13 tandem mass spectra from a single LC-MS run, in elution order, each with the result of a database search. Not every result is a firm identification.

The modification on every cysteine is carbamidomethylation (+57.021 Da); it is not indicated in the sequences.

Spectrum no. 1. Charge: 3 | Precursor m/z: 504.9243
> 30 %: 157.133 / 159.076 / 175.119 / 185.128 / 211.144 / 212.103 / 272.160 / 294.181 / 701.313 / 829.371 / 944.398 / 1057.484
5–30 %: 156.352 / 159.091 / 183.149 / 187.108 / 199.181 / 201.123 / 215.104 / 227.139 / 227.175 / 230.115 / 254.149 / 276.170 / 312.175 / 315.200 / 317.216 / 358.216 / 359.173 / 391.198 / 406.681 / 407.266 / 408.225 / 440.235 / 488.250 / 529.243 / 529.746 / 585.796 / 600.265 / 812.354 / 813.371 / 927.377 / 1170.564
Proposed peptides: {"LASALLDQTCQHR": "firm"}
Calculated mass: 1511.7515 Da
Peaks accounted for:
- y7, 944.40
- a2, 157.13
- internal QT-H2O, 212.10
- y8, 1057.48
- b2, 185.13
- y1, 175.12
- b3, 272.16
- y6, 829.37
- internal AS, 159.08
- y5, 701.31
- y4, 600.27
- y7-NH3, 927.38
- internal LL-CO, 199.18
- internal QT, 230.12
- y3, 440.24
- y2, 312.18
- y8²⁺ M+1, 529.75
- y8²⁺, 529.24
- internal LL, 227.18
- b3-H2O, 254.15
- y6-NH3²⁺, 406.68
- y9, 1170.56

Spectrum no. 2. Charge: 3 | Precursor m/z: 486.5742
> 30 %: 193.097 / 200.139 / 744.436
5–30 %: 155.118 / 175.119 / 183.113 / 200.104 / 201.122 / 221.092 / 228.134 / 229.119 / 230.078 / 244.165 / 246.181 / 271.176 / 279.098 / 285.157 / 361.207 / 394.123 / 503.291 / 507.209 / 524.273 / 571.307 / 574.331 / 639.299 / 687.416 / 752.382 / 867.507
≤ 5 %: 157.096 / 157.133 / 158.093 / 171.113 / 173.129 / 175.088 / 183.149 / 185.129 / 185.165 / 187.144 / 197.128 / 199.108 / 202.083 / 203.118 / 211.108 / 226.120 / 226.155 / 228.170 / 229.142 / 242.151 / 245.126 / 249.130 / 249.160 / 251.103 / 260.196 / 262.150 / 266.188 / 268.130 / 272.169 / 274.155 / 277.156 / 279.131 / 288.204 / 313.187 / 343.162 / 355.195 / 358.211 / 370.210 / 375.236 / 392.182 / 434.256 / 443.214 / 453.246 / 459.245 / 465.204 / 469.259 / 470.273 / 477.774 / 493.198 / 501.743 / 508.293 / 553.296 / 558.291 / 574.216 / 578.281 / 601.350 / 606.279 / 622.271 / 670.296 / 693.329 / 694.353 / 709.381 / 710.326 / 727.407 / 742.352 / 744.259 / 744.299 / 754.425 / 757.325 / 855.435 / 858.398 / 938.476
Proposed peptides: {"LDNLM[Oxidation]FHPTEPK": "good"}
Calculated mass: 1456.7021 Da
Peaks accounted for:
- y2, 244.17
- y5, 571.31
- b2, 229.12
- a2, 201.12
- y2-H2O, 226.16
- b2-H2O, 211.11
- y7, 855.44
- b3, 343.16
- y3-H2O, 355.20
- y8-CH4SO, 938.48
- y9²⁺, 558.29
- y5-H2O, 553.30
- y5-H2O²⁺, 277.16
- y8²⁺, 501.74

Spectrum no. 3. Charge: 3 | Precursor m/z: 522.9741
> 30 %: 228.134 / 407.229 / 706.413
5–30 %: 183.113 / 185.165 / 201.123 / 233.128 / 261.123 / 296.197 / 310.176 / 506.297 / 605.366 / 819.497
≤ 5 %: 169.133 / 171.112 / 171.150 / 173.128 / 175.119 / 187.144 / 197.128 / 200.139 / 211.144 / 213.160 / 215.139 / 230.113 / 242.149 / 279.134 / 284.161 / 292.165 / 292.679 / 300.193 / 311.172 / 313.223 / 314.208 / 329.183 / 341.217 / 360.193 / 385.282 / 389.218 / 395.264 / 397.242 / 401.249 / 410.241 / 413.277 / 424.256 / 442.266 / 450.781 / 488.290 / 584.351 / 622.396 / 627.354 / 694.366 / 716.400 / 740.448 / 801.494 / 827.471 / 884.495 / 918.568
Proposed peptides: {"RGQTLALSGVPAQLR": "good"}
Calculated mass: 1565.9002 Da
Peaks accounted for:
- y10²⁺, 506.30
- y5, 584.35
- b6, 627.35
- b9, 884.50
- y1, 175.12
- y5-NH3²⁺, 284.16
- b7, 740.45
- b8, 827.47
- y5²⁺, 292.68
Apparently also in the isolation window: GAVLTVVPYK/2 at m/z 523.82, with b3 228.13, y2 310.18, b4 341.22, y3 407.23, b5 442.27, y5 605.37, y6 706.41, y7 819.50, y8 918.57

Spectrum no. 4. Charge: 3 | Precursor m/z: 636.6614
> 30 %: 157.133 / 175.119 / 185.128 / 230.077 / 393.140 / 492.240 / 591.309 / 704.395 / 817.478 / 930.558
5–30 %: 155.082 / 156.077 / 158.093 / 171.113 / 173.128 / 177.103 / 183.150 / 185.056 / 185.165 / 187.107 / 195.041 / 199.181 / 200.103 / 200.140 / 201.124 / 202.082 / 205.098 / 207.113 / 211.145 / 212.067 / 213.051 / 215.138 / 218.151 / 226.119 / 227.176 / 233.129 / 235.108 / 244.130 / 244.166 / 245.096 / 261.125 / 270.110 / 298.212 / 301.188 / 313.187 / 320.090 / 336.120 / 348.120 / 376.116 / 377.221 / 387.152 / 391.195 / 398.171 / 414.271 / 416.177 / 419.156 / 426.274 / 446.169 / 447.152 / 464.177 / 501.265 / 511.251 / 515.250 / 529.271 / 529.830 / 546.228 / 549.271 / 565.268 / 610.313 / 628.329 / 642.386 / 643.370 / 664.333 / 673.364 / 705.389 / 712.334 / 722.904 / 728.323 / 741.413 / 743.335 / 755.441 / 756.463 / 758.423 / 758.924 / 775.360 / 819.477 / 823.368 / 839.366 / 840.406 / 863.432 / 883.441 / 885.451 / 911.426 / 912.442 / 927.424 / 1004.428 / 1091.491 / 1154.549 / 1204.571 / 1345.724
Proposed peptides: {"DNYAVGDDKLLIVTTDR": "firm"}
Calculated mass: 1906.9636 Da
Peaks accounted for:
- b2, 230.08
- y6, 704.40
- y7, 817.48
- y5, 591.31
- y4, 492.24
- y1, 175.12
- y8, 930.56
- b3, 393.14
- a2, 202.08
- y13²⁺, 722.90
- b4, 464.18
- internal YA-CO, 207.11
- b2-H2O, 212.07
- b2-NH3, 213.05
- internal YA, 235.11
- internal LL-CO, 199.18
- internal DK, 244.13
- y12²⁺, 673.36
- b4-NH3, 447.15
- y12, 1345.72
- internal VT-CO, 173.13
- b4-H2O, 446.17
- b10, 1091.49
- y3, 391.20
- internal VT, 201.12
- internal VGDD, 387.15
- internal AV, 171.11
- internal GDDK, 416.18
- y1-NH3, 158.09
- y14²⁺, 758.42
- internal LL, 227.18
- b3-NH3, 376.12
- y9²⁺, 529.83
- b11, 1204.57

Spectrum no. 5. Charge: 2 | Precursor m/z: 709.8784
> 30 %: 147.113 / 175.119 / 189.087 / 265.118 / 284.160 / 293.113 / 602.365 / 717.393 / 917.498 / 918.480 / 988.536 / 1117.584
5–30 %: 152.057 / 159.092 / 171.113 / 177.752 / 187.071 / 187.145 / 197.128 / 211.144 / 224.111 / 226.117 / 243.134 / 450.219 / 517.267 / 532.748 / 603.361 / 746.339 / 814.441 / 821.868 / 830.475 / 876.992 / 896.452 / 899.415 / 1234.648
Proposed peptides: {"STLEASLDSLQVR": "firm"}
Calculated mass: 1417.7413 Da
Peaks accounted for:
- y8, 917.50
- y9, 988.54
- b3-H2O, 284.16
- y1, 175.12
- y10, 1117.58
- b2, 189.09
- y6, 717.39
- y5, 602.37
- y7, 830.48
- internal LE, 243.13

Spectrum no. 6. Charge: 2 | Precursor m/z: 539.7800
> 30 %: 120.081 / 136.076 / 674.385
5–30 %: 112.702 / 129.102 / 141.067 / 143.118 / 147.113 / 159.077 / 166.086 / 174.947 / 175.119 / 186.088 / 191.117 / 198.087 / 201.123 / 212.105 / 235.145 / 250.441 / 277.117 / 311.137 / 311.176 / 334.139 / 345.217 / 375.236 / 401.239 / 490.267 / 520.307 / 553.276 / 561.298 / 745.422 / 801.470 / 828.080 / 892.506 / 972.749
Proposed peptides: {"DAFALADSLR": "firm"}
Calculated mass: 1077.5455 Da
Peaks accounted for:
- imm. F, 120.08
- y6, 674.39
- y5, 561.30
- y7, 745.42
- b3, 334.14
- a2, 159.08
- y3, 375.24
- y8, 892.51
- y1, 175.12
- internal SL, 201.12
- y4, 490.27

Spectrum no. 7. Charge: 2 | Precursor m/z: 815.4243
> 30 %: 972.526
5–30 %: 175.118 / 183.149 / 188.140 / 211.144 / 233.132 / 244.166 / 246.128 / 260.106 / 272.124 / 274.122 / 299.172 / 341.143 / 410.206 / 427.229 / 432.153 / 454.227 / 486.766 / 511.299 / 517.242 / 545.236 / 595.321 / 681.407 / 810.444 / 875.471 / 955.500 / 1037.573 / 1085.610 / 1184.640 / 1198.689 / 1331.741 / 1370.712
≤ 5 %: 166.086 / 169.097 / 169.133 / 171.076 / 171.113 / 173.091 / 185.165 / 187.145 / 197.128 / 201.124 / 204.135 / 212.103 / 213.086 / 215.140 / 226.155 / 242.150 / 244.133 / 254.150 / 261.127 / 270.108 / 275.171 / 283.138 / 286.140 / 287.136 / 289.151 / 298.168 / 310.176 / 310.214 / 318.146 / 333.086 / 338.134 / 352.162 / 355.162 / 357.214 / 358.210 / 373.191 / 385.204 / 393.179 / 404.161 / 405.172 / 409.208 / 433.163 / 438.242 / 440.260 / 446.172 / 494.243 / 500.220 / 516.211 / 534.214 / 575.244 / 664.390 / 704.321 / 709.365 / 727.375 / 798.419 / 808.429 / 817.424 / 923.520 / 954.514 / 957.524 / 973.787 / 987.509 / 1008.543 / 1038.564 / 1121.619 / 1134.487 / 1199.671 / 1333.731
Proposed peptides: {"GDVCIIPPNSFALAR": "firm"}
Calculated mass: 1628.8345 Da
Peaks accounted for:
- y9, 972.53
- y10, 1085.61
- b4, 432.15
- y9²⁺, 486.77
- y9-NH3, 955.50
- b5, 545.24
- b3, 272.12
- y8, 875.47
- y1, 175.12
- y11, 1198.69
- a5, 517.24
- a4, 404.16
- internal VCI, 373.19
- y9-H2O, 954.51
- y8²⁺, 438.24

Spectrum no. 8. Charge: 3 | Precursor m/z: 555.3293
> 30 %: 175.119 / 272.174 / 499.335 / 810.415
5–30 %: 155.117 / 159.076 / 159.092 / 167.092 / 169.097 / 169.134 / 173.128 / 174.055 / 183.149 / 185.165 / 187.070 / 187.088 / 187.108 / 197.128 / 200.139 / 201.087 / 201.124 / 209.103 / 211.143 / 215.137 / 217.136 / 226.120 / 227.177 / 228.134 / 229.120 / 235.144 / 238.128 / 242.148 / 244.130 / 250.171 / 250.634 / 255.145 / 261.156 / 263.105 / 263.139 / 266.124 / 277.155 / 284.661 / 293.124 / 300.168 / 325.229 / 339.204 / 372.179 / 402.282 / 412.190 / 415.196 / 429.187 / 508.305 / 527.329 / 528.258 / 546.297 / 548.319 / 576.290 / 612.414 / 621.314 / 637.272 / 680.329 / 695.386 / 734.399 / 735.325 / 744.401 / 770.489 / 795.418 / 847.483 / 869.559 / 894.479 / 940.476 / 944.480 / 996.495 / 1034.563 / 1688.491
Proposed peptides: {"[Gln->pyro-Glu]-QDVLDKIVGTIPVKR": "good"}
Calculated mass: 1662.9669 Da
Peaks accounted for:
- y4, 499.34
- y1, 175.12
- y4²⁺, 250.17
- b7, 795.42
- y7, 770.49
- y8, 869.56
- y5, 612.41
- y3, 402.28
- b8, 894.48
- b10-H2O, 1034.56
Apparently also in the isolation window: LWDFYLPR/2 at m/z 555.29, with y2 272.17, b2 300.17, b3 415.20, y4 548.32, y5 695.39, y6 810.42, y7 996.50

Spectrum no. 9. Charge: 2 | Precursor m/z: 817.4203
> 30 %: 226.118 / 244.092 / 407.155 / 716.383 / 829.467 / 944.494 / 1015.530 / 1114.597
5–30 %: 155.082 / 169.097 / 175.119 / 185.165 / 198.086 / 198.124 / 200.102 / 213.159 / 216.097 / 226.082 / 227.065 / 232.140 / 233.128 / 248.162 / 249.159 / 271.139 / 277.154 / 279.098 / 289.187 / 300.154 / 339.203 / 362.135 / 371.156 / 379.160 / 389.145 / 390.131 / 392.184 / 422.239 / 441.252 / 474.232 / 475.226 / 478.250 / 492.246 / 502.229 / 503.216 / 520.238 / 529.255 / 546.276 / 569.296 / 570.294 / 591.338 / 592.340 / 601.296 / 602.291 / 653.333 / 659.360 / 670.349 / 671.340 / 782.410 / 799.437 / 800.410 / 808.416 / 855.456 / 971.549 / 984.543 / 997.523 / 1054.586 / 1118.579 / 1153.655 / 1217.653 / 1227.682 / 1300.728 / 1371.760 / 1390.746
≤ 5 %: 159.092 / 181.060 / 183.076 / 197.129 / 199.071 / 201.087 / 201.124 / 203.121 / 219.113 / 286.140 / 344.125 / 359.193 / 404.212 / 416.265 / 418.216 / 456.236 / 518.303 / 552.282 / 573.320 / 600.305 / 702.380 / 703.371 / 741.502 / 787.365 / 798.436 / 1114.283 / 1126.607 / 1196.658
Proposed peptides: {"QDYIVADIGLAGWGR": "firm"}
Calculated mass: 1632.8260 Da
Peaks accounted for:
- y11, 1114.60
- y10, 1015.53
- b3, 407.16
- y8, 829.47
- b2, 244.09
- y9, 944.49
- y7, 716.38
- y12, 1227.68
- internal IV-CO, 185.17
- b3-H2O, 389.15
- b2-H2O, 226.08
- y13, 1390.75
- y5, 546.28
- b4-NH3, 503.22
- b3-NH3, 390.13
- b4-H2O, 502.23
- internal YI-CO, 249.16
- internal IV, 213.16
- b4, 520.24
- a2, 216.10
- b2-NH3, 227.07
- y1, 175.12
- internal ADI, 300.15
- internal DYI, 392.18
- y2, 232.14
- y6, 659.36
- a3, 379.16
- internal DY, 279.10
- internal YI, 277.15
- b5-H2O, 601.30
- a4, 492.25
- y5-NH3, 529.26
- parent-H2O²⁺, 808.42
- y10-H2O, 997.52
- internal VAD, 286.14
- y3, 418.22
- imm. W, 159.09
- b7-H2O, 787.37
Apparently also in the isolation window: AQAFVM[Oxidation]DDVLLAGLR/2 at m/z 817.93, with b2 200.10, b3 271.14, y9 971.55, y10 1118.58, y11 1217.65

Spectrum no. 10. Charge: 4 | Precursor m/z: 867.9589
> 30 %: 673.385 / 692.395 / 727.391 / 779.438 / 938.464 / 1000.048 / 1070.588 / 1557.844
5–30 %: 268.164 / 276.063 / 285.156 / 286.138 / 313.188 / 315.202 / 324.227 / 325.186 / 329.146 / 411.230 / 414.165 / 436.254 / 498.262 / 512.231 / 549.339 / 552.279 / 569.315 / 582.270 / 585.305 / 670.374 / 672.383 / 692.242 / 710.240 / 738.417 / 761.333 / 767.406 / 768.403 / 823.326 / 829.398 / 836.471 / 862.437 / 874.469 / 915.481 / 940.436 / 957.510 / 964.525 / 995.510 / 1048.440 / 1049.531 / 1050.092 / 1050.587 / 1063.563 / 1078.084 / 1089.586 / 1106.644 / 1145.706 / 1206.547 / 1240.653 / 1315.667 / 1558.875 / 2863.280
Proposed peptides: {"DCEGTFLPAGPLLVAEQLPDSNPVKKPALTYK": "good"}
Calculated mass: 3467.8010 Da
Peaks accounted for:
- y14²⁺, 779.44
- y6, 692.40
- y14, 1557.84
- y12²⁺, 673.39
- y18²⁺, 1000.05
- internal AEQ, 329.15
- y17²⁺, 964.53
- internal PAGPL, 436.25
- b7, 823.33
- b2, 276.06
- b6-H2O, 692.24
- b6, 710.24
- b10, 1048.44
- internal PAGPLL, 549.34
- internal GPL, 268.16
- internal PLL, 324.23
- y3, 411.23

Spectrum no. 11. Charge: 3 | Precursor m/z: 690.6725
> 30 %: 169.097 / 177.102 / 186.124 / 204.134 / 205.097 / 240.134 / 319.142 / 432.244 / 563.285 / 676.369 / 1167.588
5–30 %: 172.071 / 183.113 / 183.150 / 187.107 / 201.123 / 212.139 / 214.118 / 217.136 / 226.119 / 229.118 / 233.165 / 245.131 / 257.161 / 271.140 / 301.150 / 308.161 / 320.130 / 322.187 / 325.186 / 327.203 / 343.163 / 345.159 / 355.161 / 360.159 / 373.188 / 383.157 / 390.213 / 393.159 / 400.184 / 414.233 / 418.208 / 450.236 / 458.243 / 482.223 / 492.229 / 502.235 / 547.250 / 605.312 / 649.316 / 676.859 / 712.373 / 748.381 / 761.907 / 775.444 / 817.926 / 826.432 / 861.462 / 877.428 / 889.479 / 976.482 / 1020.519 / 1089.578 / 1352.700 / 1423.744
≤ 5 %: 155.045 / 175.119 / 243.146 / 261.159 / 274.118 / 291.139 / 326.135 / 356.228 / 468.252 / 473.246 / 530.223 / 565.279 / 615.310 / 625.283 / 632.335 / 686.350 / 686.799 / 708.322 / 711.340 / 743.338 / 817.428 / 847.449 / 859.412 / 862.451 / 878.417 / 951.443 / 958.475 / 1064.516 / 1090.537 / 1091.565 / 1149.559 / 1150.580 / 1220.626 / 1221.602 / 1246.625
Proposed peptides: {"NPLFLLDEIDKM[Oxidation]GMDFR": "fair", "NPLFLLDEIDKMGM[Oxidation]DFR": "speculative"}
Same sequence; the site is what is uncertain.
Peaks accounted for, taking the likeliest candidate:
- y2, 322.19
- b3, 325.19
- b3-NH3, 308.16
- y12²⁺, 743.34
- y5, 625.28
- y12-CH4SO²⁺, 711.34
- y11²⁺, 686.80
- y9-CH4SO, 1064.52
- y1, 175.12

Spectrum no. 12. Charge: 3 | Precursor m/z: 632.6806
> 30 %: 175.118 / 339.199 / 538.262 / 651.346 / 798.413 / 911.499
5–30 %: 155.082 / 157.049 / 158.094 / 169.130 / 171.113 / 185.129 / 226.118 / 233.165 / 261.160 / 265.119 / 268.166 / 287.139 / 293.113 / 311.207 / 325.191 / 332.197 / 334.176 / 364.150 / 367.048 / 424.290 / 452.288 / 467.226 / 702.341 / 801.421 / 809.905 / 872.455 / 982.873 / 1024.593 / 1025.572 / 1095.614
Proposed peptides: {"GIYEAPGLALLFIAYER": "firm"}
Calculated mass: 1895.0193 Da
Peaks accounted for:
- y6, 798.41
- y4, 538.26
- y5, 651.35
- y7, 911.50
- y1, 175.12
- internal YE, 293.11
- internal PG, 155.08
- y3, 467.23
- internal LF-CO, 233.17
- y9, 1095.61
- y8, 1024.59
- internal YE-CO, 265.12
- b2, 171.11
- internal PGLAL, 452.29
- internal PGL, 268.17
- internal YEA, 364.15
- internal LF, 261.16
- b9, 872.46
- b8, 801.42
- internal LA, 185.13
- internal APG, 226.12
- b3, 334.18
- internal FIA, 332.20
- y2-NH3, 287.14
- y1-NH3, 158.09

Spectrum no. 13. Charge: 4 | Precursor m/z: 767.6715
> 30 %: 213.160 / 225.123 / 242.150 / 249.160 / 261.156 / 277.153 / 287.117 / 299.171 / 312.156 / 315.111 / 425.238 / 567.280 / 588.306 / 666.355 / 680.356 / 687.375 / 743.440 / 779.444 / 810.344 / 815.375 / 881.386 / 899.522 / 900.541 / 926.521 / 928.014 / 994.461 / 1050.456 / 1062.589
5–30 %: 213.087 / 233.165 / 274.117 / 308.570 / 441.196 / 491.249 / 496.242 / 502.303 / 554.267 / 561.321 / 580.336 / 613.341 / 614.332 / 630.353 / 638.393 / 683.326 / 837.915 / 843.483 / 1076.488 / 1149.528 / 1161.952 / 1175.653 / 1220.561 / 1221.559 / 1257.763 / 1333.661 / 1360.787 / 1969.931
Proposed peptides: {"IVPVDIYVPGCPPTAEALIYGVIQLQNK": "good"}
Calculated mass: 3066.6464 Da
Peaks accounted for:
- b8, 899.52
- y6, 743.44
- y17²⁺, 928.01
- y9, 1062.59
- y2, 261.16
- b2, 213.16
- y4, 502.30
- y5-NH3, 613.34
- y5, 630.35

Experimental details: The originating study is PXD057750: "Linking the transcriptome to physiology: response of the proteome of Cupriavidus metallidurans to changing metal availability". The sample derives from Cupriavidus metallidurans CH34. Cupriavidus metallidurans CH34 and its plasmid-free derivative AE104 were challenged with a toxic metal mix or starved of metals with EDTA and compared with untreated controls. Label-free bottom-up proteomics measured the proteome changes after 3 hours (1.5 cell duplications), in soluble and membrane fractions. Protease used: trypsin. Instrument: Orbitrap Exploris 480, HCD.